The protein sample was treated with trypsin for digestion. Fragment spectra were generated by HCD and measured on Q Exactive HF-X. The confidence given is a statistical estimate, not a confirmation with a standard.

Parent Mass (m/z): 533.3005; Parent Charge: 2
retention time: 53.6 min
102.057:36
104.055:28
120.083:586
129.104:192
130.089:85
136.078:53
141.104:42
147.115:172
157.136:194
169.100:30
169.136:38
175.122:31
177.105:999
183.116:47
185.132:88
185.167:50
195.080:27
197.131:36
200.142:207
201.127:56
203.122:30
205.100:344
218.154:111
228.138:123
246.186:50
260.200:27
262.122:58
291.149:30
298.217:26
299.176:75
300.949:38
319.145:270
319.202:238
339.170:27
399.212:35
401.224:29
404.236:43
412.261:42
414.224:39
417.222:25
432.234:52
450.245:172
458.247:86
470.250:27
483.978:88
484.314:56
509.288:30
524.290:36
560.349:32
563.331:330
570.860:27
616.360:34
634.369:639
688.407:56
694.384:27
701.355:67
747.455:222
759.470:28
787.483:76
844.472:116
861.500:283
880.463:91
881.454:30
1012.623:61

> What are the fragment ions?
147.115 -> y1 +K, 218.154 -> y2 +A, 319.202 -> y3 +T, 450.245 -> y4 +M, 563.331 -> y5 +L, 634.369 -> y6 +A, 747.455 -> y7 +L, 861.500 -> y8 +N, 205.100 -> b2 +GF, 319.145 -> b3 +N, 129.104 -> y1-18, 130.089 -> y1-17, 200.142 -> y2-18, 201.127 -> y2-17, 432.234 -> y4-18, 616.360 -> y6-18, 844.472 -> y8-17, 414.224 -> b4-18, 177.105 -> a2, 291.149 -> a3, 524.290 -> precursor-18^2+, 157.136 -> internal LA-28, 185.132 -> internal LA, 228.138 -> internal NL, 262.122 -> internal FN, 298.217 -> internal LAL, 299.176 -> internal NLA, 412.261 -> internal NLAL, 417.222 -> internal ALMT, 104.055 -> immonium M, 120.083 -> immonium F

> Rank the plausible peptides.
GFNLALMTAK - 0.99

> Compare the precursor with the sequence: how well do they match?
Referenced to the computed m/z of 533.2917, the error is +16.5 ppm.

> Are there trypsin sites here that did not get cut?
Zero.